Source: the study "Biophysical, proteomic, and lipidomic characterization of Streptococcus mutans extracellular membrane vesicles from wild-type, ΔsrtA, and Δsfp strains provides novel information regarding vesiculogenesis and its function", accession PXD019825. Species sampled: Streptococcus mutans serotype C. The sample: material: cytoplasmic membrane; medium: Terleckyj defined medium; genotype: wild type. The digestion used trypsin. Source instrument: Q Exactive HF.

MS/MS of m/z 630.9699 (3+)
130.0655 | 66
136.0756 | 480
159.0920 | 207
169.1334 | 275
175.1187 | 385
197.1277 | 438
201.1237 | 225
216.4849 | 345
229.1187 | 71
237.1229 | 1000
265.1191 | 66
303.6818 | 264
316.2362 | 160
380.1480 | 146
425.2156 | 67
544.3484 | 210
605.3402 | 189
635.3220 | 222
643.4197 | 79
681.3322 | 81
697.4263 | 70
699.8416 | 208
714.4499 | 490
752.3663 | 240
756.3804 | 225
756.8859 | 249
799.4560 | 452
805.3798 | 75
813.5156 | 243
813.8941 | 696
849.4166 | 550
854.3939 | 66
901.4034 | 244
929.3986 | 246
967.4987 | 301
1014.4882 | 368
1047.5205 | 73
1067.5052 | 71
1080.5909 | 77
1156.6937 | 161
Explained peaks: imm Y at 136.0756; imm W at 159.0920; y1 at 175.1187; DL-CO internal at 201.1237; DL internal at 229.1187; a2 at 237.1229; b2 at 265.1191; b3 at 380.1480; y7²⁺ at 425.2156; y5 at 681.3322; y11²⁺ at 699.8416; y6 at 752.3663; y12²⁺ at 756.3804; y12²⁺ M+1 at 756.8859; y13-NH3²⁺ at 805.3798; y13²⁺ at 813.8941; y7 at 849.4166; a7 at 901.4034; b7 at 929.3986
Best candidate: TYDLEVWIPAQNTYR plus a sodium ion in place of a proton (+21.982 Da), site not determined - 0.90
Protein match: Serine--tRNA ligase (serS, Q8DSB7); Location: 333-347; Organism: Streptococcus mutans; Neutral mass: 1889.888 Da